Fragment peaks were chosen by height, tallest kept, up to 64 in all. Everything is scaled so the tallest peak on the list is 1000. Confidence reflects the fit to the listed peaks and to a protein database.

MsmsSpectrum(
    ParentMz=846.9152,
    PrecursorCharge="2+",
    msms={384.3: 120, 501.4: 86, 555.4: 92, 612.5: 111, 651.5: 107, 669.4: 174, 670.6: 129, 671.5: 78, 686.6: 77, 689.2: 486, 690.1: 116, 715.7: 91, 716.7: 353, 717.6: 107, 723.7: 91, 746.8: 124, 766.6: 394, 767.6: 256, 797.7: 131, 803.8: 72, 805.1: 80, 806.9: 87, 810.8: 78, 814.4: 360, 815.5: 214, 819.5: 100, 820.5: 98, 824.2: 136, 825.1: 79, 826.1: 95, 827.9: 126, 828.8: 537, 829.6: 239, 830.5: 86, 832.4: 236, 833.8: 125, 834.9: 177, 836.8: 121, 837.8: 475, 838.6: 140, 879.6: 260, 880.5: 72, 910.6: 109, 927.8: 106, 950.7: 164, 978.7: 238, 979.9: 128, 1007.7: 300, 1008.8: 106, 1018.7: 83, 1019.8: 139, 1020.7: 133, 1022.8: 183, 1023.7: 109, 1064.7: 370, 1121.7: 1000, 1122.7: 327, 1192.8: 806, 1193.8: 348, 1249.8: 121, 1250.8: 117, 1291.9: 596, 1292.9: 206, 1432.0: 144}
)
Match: NSTVVAGGGAIDM[+15.9949]EISR (prob. 99%)
Formula: C68H117N21O27S; Error: +0.6 ppm; Share of listed intensity explained: 52%; Species: Selaginella moellendorffii
Annotated peaks:
501.4  b5+
555.4  b6-NH3+
612.5  b7-NH3+
651.5  y5+
669.4  b8-NH3+
686.6  b8+
746.8  y15++
766.6  y6+
797.7  b10-NH3+
837.8  parent-H2O++
879.6  y7+
880.5  y7+ isotope
910.6  b11-NH3+
927.8  b11+
950.7  y8+
1007.7  y9+
1008.8  y9+ isotope
1064.7  y10+
1121.7  y11+
1122.7  y11+ isotope
1192.8  y12+
1193.8  y12+ isotope
1291.9  y13+
1292.9  y13+ isotope
1432.0  b15+

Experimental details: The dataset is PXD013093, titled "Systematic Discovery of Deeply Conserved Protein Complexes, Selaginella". The sample comes from Selaginella moellendorffii. Sample conditions: run type: fraction series; material: green tissue; extract: native protein extract, size exclusion chromatography; fraction: SEC fraction 05. Protease used: trypsin. Recorded on Orbitrap Fusion Lumos. Expect fragment mass errors of up to 0.5 m/z.